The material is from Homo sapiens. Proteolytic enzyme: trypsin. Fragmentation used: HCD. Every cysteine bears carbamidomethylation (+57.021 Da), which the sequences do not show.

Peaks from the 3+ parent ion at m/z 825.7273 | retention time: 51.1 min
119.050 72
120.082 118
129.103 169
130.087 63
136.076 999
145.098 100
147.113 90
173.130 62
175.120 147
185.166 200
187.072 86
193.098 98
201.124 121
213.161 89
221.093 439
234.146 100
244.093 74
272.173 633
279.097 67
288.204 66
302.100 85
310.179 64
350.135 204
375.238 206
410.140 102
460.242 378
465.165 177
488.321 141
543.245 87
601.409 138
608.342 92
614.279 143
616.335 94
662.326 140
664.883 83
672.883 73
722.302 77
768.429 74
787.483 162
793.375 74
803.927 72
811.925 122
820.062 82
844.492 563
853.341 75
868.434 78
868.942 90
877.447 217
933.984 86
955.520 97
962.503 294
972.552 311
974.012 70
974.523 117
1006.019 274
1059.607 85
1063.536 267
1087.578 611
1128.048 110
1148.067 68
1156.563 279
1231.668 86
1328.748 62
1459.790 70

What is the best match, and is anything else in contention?
YGEDSGLM[Oxidation]YDLKDQGGELLSLR
Confidence: 99%

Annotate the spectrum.
imm(Y): 136.08
y10: 1087.58
y8: 844.49
b2: 221.09
y9: 972.55
y17++: 962.50
y21++: 1156.56
y18++: 1006.02
y19++: 1063.54
y15++: 877.45
y3: 375.24
b3: 350.14
b4: 465.17
y1: 175.12
y4: 488.32
y5: 601.41
internal-LS: 201.12
y20++: 1128.05
a2: 193.10
y9-NH3: 955.52
y11++: 608.34
y15-NH3++: 868.94
y16++: 933.98
internal-GE: 187.07
internal-GED: 302.10
y12++: 664.88
p-NH3+++: 820.06
y15-H2O++: 868.43
b7: 722.30
internal-DQ: 244.09
y14++: 803.93
y18-CH4SO++: 974.01
internal-YD: 279.10
y2: 288.20
internal-LS-CO: 173.13
y12: 1328.75

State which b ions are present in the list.
b2, b3, b4 and b7.

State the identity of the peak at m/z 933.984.
The ion y16++ gives the peak at m/z 933.984; it corresponds to the last 16 residues (LMYDLKDQGGELLSLR), charge 2+.

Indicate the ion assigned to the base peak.
m/z 136.076 is imm(Y): the immonium ion of tyrosine.